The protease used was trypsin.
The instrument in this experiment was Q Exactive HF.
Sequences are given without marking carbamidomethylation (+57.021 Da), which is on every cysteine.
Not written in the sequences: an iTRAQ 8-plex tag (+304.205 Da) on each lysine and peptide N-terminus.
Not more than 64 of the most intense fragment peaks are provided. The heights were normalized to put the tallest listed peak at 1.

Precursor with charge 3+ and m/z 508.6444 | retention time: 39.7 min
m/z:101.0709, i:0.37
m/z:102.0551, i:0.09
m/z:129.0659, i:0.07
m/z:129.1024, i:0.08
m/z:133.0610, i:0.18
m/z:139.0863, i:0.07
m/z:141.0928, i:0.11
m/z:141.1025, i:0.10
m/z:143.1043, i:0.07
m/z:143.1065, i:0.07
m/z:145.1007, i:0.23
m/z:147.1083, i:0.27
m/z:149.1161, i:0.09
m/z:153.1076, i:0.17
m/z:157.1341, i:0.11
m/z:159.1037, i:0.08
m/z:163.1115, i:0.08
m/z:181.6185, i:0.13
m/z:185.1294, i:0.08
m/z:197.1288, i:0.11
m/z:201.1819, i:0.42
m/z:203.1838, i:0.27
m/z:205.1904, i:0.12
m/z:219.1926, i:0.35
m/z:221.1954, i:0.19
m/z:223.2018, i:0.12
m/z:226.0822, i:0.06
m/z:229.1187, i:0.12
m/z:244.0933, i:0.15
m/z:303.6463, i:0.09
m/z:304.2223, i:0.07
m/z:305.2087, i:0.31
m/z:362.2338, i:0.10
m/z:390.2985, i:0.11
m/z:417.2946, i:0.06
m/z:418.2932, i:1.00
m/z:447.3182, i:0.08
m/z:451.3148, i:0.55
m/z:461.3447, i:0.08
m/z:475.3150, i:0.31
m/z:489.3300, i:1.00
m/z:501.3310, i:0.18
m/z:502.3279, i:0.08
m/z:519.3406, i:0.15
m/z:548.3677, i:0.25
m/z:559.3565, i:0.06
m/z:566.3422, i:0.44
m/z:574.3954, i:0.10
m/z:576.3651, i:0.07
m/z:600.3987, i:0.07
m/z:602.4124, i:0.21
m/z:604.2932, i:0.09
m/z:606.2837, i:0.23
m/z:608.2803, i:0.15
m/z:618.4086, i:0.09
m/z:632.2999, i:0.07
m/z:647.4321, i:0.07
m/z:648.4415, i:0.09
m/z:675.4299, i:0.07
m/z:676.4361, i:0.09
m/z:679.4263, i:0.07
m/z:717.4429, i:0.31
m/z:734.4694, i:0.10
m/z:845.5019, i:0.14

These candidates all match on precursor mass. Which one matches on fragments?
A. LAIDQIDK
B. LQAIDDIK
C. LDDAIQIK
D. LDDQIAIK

Answer: A
Per candidate, the matched b and y ions number 8 for A, 4 for B, 2 for C and 2 for D.

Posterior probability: 99%
Fragment ions:
m/z 101.0709: immonium Q
m/z 305.2087: tag ion
m/z 390.2985: a1
m/z 418.2932: b1
m/z 451.3148: y1
m/z 489.3300: b2
m/z 566.3422: y2
m/z 602.4124: b3
m/z 679.4263: y3
m/z 717.4429: b4
m/z 845.5019: b5